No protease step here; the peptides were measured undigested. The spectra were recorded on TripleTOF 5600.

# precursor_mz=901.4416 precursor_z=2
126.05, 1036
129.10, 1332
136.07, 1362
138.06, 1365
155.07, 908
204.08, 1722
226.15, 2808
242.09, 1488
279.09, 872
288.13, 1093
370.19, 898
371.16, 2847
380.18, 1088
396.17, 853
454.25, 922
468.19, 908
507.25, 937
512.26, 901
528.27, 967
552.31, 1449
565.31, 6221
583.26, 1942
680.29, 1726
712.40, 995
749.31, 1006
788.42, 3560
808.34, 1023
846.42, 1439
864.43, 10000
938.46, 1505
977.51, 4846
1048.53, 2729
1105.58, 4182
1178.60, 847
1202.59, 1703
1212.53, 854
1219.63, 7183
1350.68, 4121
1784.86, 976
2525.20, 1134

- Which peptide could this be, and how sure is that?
  1. (pyro)-QDPKMNGALPSDAVGYR | 0.99

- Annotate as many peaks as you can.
  864.43 [y8] | 1219.63 [y12] | 565.31 [y5] | 977.51 [y9] | 1105.58 [y11] | 1350.68 [y13] | 788.42 [y15++] | 371.16 [internal PSDA] | 226.15 [internal PK] | 1048.53 [y10] | 583.26 [b5] | 680.29 [b6-NH3] | 1202.59 [y12-NH3] | 938.46 [b9] | 846.42 [y8-H2O] | 136.07 [imm(Y)] | 808.34 [b8-NH3] | 528.27 [internal PKMNG]

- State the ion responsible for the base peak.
  m/z 864.43 represents y8, namely the last 8 residues (PSDAVGYR), charge 1+.

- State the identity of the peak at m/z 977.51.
  For m/z 977.51, the assignment is y9: the last 9 residues (LPSDAVGYR), charge 1+.